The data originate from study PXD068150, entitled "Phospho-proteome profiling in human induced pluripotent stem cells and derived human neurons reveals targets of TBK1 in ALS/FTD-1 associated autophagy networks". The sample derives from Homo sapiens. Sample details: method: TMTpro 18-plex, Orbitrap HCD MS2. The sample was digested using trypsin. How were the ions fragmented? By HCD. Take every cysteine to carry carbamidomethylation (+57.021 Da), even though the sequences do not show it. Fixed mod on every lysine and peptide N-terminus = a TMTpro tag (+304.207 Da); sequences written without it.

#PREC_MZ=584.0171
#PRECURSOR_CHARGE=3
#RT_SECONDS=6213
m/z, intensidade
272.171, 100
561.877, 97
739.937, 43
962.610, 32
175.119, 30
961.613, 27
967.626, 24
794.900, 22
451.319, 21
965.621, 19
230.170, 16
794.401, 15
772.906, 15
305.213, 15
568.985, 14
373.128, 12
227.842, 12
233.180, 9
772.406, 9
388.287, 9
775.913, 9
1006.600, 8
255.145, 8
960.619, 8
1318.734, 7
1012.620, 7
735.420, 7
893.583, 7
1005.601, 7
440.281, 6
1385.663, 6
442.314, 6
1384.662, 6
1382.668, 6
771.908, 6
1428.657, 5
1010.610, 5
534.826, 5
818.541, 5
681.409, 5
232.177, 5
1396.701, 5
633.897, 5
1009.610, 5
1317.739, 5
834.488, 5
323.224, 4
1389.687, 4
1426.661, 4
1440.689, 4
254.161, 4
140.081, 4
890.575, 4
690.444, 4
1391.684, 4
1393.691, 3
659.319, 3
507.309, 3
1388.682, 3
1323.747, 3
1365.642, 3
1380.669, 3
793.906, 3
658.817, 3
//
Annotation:
y1: 175.12
y2-H2O: 254.16
y2-NH3: 255.15
y2: 272.17
cleaved tag: 305.21
b2: 507.31
b6(2+): 633.90
b4: 735.42
b8(2+): 739.94
b5: 834.49
What it could be:
#1 TTVEVKPDPR 0.99
Molecular formula: C65[13C]14H134N16[15N]4O23
Calculated mass: 1749.0282 Da
Precursor error: +0.7 ppm
From protein: Dyslexia-associated protein KIAA0319-like protein (KIAA0319L, Q8IZA0)
Location: 778-787
Measured neutral mass: 1749.029 Da
Order not fixed by the main ion series: T1-T2, V3-E4, P7-D8